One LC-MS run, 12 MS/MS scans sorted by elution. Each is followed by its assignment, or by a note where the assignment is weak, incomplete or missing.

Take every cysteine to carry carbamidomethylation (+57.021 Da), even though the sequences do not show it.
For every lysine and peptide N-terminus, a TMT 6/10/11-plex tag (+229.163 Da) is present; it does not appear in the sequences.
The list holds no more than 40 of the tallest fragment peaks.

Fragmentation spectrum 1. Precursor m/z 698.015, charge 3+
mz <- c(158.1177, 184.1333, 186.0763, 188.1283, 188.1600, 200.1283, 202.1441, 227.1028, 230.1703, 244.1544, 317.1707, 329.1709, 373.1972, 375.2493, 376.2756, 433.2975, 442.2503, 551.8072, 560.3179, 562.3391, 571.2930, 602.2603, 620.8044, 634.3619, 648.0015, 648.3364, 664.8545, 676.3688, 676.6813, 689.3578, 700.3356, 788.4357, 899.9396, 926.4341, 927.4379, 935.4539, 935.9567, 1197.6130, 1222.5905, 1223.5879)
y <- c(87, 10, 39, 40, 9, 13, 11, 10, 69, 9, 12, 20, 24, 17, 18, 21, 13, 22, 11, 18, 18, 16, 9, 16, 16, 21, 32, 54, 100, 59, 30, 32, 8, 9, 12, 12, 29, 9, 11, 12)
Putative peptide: M[Oxidation]EEEPESARPEEGK
Est. probability: 90%
Theoretical neutral mass: 2091.0196 Da | Matched intensity: 39% | From protein: SH3 and cysteine-rich domain-containing protein 3 (Stac3, Q8BZ71) | Peptide ends: one end was not made by the enzyme
Fragment annotation:
676.6813,precursor-CH4SO^3
230.1703,intact tag
664.8545,y10^2
788.4357,y5
700.3356,b4-CH4SO
551.8072,y8^2
433.2975,y2
562.3391,y3
376.2756,y1
571.2930,b3-CH4SO
442.2503,b2-CH4SO
926.4341,b6-CH4SO

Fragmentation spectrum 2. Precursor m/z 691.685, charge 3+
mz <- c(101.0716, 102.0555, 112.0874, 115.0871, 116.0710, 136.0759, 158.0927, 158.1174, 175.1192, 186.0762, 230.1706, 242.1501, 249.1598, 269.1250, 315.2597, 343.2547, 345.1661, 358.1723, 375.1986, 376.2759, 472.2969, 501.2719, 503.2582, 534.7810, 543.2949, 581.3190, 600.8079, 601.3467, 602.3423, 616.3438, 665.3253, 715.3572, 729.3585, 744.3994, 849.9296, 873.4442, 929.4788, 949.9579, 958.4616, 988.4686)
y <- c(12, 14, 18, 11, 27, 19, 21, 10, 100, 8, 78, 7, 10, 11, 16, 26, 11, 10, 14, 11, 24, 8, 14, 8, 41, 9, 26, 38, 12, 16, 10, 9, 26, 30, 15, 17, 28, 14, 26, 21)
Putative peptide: LEEEE[Methyl]DRGQQLQAER
Est. probability: 50%
Next best: LEEE[Methyl]EDRGQQLQAER (40%)
Too few site-determining ions to place the modification firmly.
From protein: Myosin-11 (Myh11, Q69ZX3)
Fragment annotation (first sequence):
175.1192,y1
230.1706,intact tag
543.2949,y9^2
744.3994,y6
929.4788,y8
343.2547,b1
729.3585,b10^2
600.8079,y10^2
472.2969,b2
988.4686,b6
158.0927,y1-NH3
112.0874,immonium R-NH3
873.4442,b5
315.2597,a1
616.3438,y5
849.9296,b12^2
503.2582,y4
375.1986,y3
102.0555,immonium E
101.0716,immonium Q
358.1723,y3-NH3
665.3253,b9^2
534.7810,y9-NH3^2
242.1501,internal QL

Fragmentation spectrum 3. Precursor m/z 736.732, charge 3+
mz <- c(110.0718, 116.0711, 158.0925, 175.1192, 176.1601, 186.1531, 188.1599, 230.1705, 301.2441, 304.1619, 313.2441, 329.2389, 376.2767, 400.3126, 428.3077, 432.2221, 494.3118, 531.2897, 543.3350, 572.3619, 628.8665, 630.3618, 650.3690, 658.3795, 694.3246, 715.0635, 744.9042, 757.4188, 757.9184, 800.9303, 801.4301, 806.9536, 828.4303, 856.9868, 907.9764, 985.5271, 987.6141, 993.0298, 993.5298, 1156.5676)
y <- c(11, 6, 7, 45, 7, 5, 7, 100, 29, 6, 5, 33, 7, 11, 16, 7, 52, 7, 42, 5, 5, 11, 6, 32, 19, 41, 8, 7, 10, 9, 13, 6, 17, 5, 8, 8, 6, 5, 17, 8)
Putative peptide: VVDSM[Oxidation]DNVDKVVQER picked at isotope +1
Est. probability: 99%
Theoretical neutral mass: 2206.1669 Da | Matched intensity: 73% | From protein: Large ribosomal subunit protein uL29m (Mrpl47, Q8K2Y7)
Fragment annotation:
230.1705,intact tag
494.3118,y6^2
175.1192,y1
543.3350,b3
715.0635,precursor-CH4SO^3
329.2389,b1
658.3795,y9^2
301.2441,a1
828.4303,b6-CH4SO
428.3077,b2
630.3618,b4
400.3126,a2
1156.5676,b9-CH4SO
158.0925,y1-NH3
531.2897,y4
432.2221,y3
304.1619,y2
987.6141,y6
572.3619,internal VDK

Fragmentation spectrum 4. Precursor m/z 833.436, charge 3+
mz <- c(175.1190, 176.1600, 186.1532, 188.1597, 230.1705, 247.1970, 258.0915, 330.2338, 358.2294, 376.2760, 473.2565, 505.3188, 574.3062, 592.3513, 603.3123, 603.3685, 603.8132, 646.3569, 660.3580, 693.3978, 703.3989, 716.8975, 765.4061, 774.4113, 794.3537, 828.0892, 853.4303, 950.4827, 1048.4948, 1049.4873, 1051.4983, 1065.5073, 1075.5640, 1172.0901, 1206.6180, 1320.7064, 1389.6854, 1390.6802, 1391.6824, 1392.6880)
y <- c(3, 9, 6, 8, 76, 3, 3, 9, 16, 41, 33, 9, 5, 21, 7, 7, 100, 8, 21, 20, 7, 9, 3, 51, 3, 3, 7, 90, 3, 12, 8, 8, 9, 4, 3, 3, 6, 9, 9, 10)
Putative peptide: QDTCKDLIDPCTSEK picked at isotope +1
Est. probability: 99%
Theoretical neutral mass: 2496.2809 Da | Matched intensity: 84% | From protein: Dystonin (Dst, Q91ZU6)
Fragment annotation:
603.8132,b6^2
950.4827,y6
230.1705,intact tag
774.4113,b9^2
376.2760,y1
473.2565,b2
660.3580,b7^2
592.3513,y3
693.3978,y4
358.2294,b1
1392.6880,y10-NH3+3i
1391.6824,y10-NH3+2i
505.3188,y2
330.2338,a1
716.8975,b8^2
1390.6802,y10-NH3+i
1065.5073,y7
853.4303,y5
1389.6854,y10-NH3
574.3062,b3
258.0915,internal PC
1206.6180,b6
765.4061,b9-H2O^2

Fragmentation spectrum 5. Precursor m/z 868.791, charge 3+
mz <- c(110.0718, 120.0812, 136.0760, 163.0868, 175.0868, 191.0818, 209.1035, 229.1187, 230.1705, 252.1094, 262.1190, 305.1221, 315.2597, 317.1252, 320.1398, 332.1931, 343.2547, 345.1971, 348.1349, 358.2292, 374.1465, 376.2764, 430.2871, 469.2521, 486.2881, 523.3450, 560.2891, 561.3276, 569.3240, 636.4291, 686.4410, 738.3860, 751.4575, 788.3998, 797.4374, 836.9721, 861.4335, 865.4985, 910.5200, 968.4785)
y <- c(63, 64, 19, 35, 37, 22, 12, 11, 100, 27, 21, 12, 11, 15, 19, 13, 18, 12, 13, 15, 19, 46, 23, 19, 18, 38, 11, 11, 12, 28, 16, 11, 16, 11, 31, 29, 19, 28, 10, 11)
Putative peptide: QQM[Oxidation]LDIQAEIDAHNDIFK picked at isotope +1
Est. probability: 90%
Theoretical neutral mass: 2602.3467 Da | Matched intensity: 52% | From protein: Utrophin (Utrn, E9Q6R7)
Fragment annotation:
230.1705,intact tag
120.0812,immonium F
110.0718,immonium H
376.2764,y1
523.3450,y2
797.4374,b5-CH4SO
636.4291,y3
865.4985,y5
861.4335,b5
486.2881,b2
751.4575,y4
358.2292,b1
569.3240,b3-CH4SO
910.5200,b6-CH4SO

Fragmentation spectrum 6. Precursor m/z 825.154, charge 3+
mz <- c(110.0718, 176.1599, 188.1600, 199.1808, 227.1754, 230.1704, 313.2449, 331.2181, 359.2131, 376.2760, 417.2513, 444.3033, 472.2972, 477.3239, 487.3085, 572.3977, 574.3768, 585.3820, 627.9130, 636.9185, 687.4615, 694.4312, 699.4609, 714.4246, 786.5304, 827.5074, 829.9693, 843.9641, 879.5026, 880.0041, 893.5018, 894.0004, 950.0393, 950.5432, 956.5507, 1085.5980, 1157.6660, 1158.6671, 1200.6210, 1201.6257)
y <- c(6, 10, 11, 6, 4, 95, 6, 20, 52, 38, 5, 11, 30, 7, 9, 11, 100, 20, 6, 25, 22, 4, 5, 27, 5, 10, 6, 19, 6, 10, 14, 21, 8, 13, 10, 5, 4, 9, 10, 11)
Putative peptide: EILELEEDEKVIPTK picked at isotope +1
Est. probability: 99%
Theoretical neutral mass: 2471.4343 Da | Matched intensity: 89% | From protein: Protein prune homolog 2 (Prune2, Q52KR3)
Fragment annotation:
574.3768,y3
230.1704,intact tag
359.2131,b1
376.2760,y1
472.2972,b2
714.4246,b4
636.9185,y7^2
687.4615,y4
894.0004,b11^2+i
331.2181,a1
585.3820,b3
843.9641,b10^2
893.5018,b11^2
950.5432,b12^2+i
1201.6257,b8+i
444.3033,a2
572.3977,y6^2
1200.6210,b8
827.5074,b5
956.5507,b6
487.3085,internal EK
950.0393,b12^2
477.3239,y2
199.1808,internal IL-CO
627.9130,y7-H2O^2
699.4609,internal EKVI
1085.5980,b7
786.5304,y5
227.1754,internal IL
694.4312,y8^2

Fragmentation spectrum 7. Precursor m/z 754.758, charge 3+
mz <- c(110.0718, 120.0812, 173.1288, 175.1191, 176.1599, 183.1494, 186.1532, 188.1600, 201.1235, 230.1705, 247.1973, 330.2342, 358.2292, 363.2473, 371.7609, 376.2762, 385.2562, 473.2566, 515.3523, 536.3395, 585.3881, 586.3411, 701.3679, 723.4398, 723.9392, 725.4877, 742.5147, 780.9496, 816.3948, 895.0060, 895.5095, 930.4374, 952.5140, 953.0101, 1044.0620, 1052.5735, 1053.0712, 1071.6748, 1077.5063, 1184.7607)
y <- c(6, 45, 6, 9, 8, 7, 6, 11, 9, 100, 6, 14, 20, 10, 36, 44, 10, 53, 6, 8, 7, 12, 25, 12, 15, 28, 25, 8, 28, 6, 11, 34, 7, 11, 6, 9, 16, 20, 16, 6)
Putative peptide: QDLDDNFISLEPLRK picked at isotope +1
Est. probability: 99%
Theoretical neutral mass: 2260.2469 Da | Matched intensity: 86% | From protein: Antiviral innate immune response effector IFIT1 (Ifit1, Q64282)
Fragment annotation:
230.1705,intact tag
473.2566,b2
120.0812,immonium F
376.2762,y1
371.7609,y4^2
930.4374,b6
725.4877,y4-NH3
816.3948,b5
701.3679,b4
742.5147,y4
358.2292,b1
1071.6748,y7
1077.5063,b7
723.9392,y10^2+i
330.2342,a1
586.3411,b3
723.4398,y10^2
895.5095,y13^2+i
953.0101,y14^2+i
363.2473,y4-NH3^2
201.1235,internal IS
780.9496,y11^2
536.3395,y7^2
952.5140,y14^2
173.1288,internal IS-CO
1184.7607,y8
895.0060,y13^2
515.3523,y2-NH3

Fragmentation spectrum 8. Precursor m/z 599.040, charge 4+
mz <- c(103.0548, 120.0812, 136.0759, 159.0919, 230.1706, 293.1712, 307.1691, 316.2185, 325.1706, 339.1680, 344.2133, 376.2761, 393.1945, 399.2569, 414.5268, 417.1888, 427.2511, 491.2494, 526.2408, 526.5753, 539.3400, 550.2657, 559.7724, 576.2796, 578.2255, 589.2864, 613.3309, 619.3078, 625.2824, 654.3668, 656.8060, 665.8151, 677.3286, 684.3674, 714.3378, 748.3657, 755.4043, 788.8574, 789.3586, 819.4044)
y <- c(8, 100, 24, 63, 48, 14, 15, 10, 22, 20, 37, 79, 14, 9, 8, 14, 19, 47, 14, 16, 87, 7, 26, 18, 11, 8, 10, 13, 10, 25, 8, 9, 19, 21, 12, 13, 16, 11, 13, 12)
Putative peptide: NM[Oxidation]WAAFPPDVGGNVDYK with a calcium ion in place of two protons (+37.947 Da); the site is not settled
Est. probability: 90%
Fragment annotation:
120.0812,immonium F
539.3400,y2
376.2761,y1
159.0919,immonium W
230.1706,intact tag
491.2494,b2
344.2133,b1
559.7724,y8^2
136.0759,immonium Y
684.3674,b4-CH4SO
677.3286,b3
427.2511,b2-CH4SO
755.4043,b5-CH4SO
748.3657,b4
714.3378,y11^2
819.4044,b5
613.3309,b3-CH4SO
316.2185,a1
665.8151,y10^2
656.8060,y10-H2O^2

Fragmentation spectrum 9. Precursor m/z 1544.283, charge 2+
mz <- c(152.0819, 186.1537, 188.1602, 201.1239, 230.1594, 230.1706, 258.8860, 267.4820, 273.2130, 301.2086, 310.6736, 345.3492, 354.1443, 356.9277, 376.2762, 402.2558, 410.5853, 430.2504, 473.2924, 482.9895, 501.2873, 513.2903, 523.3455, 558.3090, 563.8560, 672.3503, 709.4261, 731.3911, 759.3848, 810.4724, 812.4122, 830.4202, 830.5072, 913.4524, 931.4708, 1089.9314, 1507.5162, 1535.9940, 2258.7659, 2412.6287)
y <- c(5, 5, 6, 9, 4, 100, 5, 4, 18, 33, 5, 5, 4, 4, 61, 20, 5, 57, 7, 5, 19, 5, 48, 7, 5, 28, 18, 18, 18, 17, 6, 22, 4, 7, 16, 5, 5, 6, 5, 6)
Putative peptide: AEAGNSATLSCEVTQAQTEVTWFK picked at isotope +1
Est. probability: 98%
Theoretical neutral mass: 3085.5432 Da | Matched intensity: 84% | From protein: Obscurin (Obscn, A2AAJ9)
Fragment annotation:
230.1706,intact tag
376.2762,y1
430.2504,b2
523.3455,y2
301.2086,b1
672.3503,b5
830.4202,b7
402.2558,a2
501.2873,b3
731.3911,a6
709.4261,y3
273.2130,a1
759.3848,b6
810.4724,y4
931.4708,b8
201.1239,internal LS
913.4524,b8-H2O
558.3090,b4
473.2924,a3
812.4122,b7-H2O

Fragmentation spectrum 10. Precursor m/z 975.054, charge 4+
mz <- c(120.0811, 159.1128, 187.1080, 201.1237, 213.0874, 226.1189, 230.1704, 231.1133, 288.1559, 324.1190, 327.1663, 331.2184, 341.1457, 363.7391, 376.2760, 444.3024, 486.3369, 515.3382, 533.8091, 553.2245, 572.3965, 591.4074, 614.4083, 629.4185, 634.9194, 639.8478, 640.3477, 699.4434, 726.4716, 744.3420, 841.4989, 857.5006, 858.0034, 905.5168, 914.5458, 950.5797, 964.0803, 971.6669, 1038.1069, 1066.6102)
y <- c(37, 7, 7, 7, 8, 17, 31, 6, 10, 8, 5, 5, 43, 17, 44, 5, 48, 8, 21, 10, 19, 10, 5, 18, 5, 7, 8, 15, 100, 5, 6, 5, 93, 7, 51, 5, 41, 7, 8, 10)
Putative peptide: TLAVKPLSETTDLVFTGVSVTPDPQDPGPVK picked at isotope +1
Est. probability: 99%
Theoretical neutral mass: 3895.1803 Da | Matched intensity: 94% | From protein: Myosin light chain kinase 2, skeletal/cardiac muscle (Mylk2, Q8VCR8)
Fragment annotation:
726.4716,y5
858.0034,b12^2
914.5458,b13^2
486.3369,b5^2
376.2760,y1
341.1457,internal DPQ
964.0803,b14^2
120.0811,immonium F
230.1704,intact tag
533.8091,y8^2
572.3965,y3
629.4185,y4
226.1189,internal PQ
363.7391,y5^2
699.4434,b9^2
1066.6102,y8
553.2245,internal PDPQD
288.1559,internal SVT
591.4074,b7^2
515.3382,b3
640.3477,y10^2+i
213.0874,internal PD
159.1128,internal VS-CO
187.1080,internal VS
971.6669,b5
201.1237,internal LS
639.8478,y10^2
841.4989,y6
634.9194,b8^2
444.3024,b2
614.4083,b4
331.2184,b1

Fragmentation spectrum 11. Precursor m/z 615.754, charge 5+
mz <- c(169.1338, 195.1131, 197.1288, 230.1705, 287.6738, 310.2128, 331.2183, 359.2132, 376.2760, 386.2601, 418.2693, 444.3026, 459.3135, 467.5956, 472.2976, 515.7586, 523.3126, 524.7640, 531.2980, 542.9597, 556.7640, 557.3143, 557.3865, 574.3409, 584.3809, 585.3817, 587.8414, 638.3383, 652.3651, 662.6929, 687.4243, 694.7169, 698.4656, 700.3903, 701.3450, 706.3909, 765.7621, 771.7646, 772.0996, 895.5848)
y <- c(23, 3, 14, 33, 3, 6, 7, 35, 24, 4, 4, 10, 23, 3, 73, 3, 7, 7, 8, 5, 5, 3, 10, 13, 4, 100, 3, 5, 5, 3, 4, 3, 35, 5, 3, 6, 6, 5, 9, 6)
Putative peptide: ELLLPVLIKDQLEPPEIDM[Oxidation]K with a calcium ion in place of two protons (+37.947 Da); the site is not settled
Est. probability: 40%
Next best: another sequence or form (60%)
Fragment annotation:
585.3817,b3
472.2976,b2
698.4656,b4
359.2132,b1
230.1705,intact tag
376.2760,y1
459.3135,y2-CH4SO
169.1338,internal PV-CO
197.1288,internal PV
574.3409,y3-CH4SO
557.3865,a3
444.3026,a2
331.2183,a1
524.7640,y7-CH4SO^2
523.3126,y2
895.5848,internal PVLIKD
310.2128,internal LPV
638.3383,y3
556.7640,y7^2
687.4243,y4-CH4SO
195.1131,internal PP

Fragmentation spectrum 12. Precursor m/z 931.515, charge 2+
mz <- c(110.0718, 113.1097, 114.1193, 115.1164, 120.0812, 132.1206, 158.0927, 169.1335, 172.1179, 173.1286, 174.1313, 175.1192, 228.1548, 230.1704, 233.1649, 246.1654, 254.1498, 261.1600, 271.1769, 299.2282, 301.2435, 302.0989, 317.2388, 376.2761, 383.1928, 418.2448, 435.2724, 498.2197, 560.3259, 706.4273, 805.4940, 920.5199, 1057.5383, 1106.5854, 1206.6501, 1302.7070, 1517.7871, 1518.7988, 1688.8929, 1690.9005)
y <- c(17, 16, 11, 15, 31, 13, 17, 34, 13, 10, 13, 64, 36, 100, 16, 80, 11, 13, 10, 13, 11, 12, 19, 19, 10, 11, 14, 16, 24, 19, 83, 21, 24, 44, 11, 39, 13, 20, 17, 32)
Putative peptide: unknown

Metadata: Derived from Mus musculus. Conditions of this sample: strain: C57BL/6 background; material: tibialis anterior muscle; health: mixed: healthy and Duchenne muscular dystrophy models; time: 80 weeks of age; multiplexed genotypes: wild type, mdx, mdx52 (3 mice each); fraction: IEF fraction 31. The proteins underwent trypsin digestion. Fragment spectra were generated by HCD and measured on Q Exactive.